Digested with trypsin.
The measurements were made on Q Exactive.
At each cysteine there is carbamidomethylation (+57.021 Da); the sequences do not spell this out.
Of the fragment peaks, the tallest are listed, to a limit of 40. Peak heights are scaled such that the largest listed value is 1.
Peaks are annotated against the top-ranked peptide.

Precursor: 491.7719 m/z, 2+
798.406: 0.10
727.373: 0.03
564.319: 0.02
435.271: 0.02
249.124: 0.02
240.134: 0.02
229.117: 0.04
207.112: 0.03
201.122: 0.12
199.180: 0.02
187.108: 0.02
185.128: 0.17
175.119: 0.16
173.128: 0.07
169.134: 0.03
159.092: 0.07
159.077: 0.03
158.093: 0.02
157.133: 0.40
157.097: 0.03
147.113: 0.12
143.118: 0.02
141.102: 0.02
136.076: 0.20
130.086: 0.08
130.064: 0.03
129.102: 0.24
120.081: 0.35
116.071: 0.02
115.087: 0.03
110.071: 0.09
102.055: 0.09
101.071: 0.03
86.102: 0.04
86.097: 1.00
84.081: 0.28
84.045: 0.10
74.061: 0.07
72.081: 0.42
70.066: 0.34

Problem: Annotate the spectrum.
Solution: 175.119 [y1]; 435.271 [y3]; 564.319 [y4]; 727.373 [y5]; 798.406 [y6]; 185.128 [b2]; 158.093 [y1-17]; 157.133 [a2]; 84.045 [imm E-18]; 86.097 [imm L/I]; 102.055 [imm E]; 120.081 [imm F]; 136.076 [imm Y]

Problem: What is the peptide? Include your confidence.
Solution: ALAYEFLR
ID confidence: high